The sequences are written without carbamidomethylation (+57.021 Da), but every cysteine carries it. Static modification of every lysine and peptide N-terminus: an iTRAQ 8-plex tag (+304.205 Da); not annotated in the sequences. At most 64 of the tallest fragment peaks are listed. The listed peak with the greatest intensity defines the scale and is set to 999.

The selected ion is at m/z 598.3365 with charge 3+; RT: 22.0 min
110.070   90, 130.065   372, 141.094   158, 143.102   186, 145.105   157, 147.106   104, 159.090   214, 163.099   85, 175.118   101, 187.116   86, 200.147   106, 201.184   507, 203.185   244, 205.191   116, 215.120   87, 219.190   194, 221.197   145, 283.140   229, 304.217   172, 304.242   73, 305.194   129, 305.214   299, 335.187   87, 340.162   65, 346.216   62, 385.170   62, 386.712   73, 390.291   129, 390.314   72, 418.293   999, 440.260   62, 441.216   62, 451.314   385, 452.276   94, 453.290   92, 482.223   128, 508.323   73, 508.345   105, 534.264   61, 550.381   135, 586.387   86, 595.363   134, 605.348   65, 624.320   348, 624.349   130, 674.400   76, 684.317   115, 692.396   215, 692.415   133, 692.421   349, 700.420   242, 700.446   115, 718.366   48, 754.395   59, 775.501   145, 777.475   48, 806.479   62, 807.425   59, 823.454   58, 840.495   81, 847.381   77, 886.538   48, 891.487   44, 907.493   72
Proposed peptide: IPANWTNPSGK
ID confidence: secure
Alternative assignments: -
Modified residues: only the fixed ones
Chemical formula: C67[13C]14H129N21[15N]2O22
Theoretical neutral mass: 1792.0093 Da
Mass error: -12.0 ppm
Intensity explained: 31%
Cleavages seen: 9 of 10
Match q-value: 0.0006
Organism: Rattus norvegicus
Residues whose order the peaks leave open: P2-A3
Fragment matches: y_1 at 451.314, y_2 at 508.345, y_3 at 595.363, y_4 at 692.421, y_5 at 806.479, y_6 at 907.493, b_1 at 418.293, b_3 at 586.387, b_4 at 700.420, y_4-H2O at 674.400, internal-PAN at 283.140, imm(W) at 159.090

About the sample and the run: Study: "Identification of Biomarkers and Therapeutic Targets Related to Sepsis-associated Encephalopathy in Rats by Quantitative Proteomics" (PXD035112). Taxon: Rattus norvegicus. Conditions of this sample: strain: Sprague-Dawley; material: whole brain tissue; time: 24 h after surgery; mixed groups: cecal ligation and puncture sepsis and sham surgery. Proteins were subjected to digestion with trypsin. The spectra were recorded on TripleTOF 5600.